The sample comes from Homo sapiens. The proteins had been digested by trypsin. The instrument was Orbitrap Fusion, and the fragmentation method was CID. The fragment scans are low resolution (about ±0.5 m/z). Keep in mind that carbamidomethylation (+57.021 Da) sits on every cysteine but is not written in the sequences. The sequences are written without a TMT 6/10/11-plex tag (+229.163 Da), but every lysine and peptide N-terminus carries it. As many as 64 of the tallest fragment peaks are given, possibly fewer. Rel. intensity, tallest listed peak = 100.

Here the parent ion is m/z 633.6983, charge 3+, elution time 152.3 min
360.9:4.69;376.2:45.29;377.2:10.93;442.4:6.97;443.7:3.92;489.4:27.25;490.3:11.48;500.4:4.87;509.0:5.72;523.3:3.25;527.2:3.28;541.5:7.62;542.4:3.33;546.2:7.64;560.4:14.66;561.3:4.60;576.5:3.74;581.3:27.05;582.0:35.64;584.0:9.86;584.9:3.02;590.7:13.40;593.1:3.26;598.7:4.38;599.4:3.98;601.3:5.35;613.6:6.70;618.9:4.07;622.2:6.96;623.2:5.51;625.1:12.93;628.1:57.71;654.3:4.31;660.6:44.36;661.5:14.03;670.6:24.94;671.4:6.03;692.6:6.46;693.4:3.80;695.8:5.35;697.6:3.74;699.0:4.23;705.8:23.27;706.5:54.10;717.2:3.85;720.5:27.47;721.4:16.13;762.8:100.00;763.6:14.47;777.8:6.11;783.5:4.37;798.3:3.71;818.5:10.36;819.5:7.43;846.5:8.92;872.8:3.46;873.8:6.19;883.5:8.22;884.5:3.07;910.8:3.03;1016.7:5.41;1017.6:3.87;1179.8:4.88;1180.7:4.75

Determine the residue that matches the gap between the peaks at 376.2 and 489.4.
Gap 113.2: leucine or isoleucine (L/I), residue mass 113.1.

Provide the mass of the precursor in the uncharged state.
The neutral mass is 1898.073 Da, from (m/z − 1.00728) × 3.

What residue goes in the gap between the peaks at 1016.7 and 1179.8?
The residue matching the gap of 163.1 is tyrosine (Y), residue mass 163.1.

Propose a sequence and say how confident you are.
LLTFNPTYCALK
Chance of being right: 99%

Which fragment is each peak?
762.8: b11²⁺
376.2: y1
720.5: y4
489.4: y2
581.3: b8-H2O²⁺
670.6: b9²⁺
705.8: b10²⁺
721.4: y4 13C
560.4: y3
590.7: b8²⁺
490.3: y2 13C
377.2: y1 13C
818.5: b5
883.5: y5
541.5: y7²⁺
1016.7: b7
1179.8: b8
561.3: y3 13C
1017.6: b7 13C
884.5: y5 13C

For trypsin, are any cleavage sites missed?
Count: 0.

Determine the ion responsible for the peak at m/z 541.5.
The ion observed at m/z 541.5 is y7²⁺. It represents the last 7 residues (PTYCALK), charge 2+.